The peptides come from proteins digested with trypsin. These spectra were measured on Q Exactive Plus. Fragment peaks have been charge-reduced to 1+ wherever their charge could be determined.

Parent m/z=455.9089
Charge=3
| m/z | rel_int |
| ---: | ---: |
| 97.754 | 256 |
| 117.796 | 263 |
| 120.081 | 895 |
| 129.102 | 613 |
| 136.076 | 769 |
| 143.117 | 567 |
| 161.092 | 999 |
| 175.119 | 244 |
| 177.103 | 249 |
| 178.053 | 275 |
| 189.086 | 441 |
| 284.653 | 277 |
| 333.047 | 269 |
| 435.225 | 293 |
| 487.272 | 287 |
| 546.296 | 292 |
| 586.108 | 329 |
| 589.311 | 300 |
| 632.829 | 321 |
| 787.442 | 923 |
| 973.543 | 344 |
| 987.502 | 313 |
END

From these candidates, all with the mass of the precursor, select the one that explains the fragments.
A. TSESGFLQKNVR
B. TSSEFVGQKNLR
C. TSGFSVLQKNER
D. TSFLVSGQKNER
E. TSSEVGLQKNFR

TSGFSVLQKNER (C).

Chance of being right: 0.99
Peak identities:
ion	m/z
Imm-F	120.081
a2	161.092
y1	175.119
b2	189.086
y8^2	487.272
y4	546.296
y10^2	589.311
y11^2	632.829
y6	787.442
y8	973.543